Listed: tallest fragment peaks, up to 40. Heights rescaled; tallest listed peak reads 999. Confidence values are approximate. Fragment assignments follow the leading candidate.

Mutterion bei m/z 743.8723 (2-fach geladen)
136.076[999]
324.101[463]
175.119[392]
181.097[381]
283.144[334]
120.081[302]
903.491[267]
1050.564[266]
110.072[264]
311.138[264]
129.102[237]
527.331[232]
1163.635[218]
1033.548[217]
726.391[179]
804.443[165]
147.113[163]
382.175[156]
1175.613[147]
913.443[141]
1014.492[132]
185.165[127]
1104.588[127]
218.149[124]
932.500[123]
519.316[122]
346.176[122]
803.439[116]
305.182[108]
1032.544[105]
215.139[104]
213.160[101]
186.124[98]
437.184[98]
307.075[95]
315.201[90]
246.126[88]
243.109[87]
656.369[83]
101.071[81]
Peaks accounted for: 147.113 -> y1 +K | 305.182 -> y3 +AS | 519.316 -> y5 +TL | 903.491 -> y9 | 1050.564 -> y10 +F | 1163.635 -> y11 +L | 324.101 -> b2 +YC(cam) | 437.184 -> b3 +L | 129.102 -> y1-H2O | 1032.544 -> y10-H2O | 215.139 -> int(TL) | 120.081 -> imm(F) | 136.076 -> imm(Y)
Candidates:
1. YC(cam)LFGNNVTLASK | 0.99
Modified residues: carbamidomethylation on C2
Formula: C66H103N17O20S
Error: +1.0 ppm
Bond coverage: 6 of 12
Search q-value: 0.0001
Protein: Guanylate cyclase soluble subunit alpha-2 (Gucy1a2, F8VQK3)
Position in protein: 632-644
Protein's organism: Mus musculus

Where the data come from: The sample is from Mus musculus. Experimental condition: genotype: wild type; material: forebrain; extract: integral membrane fraction (carbonate-extracted); time: adult. Peptides were generated by digestion with trypsin.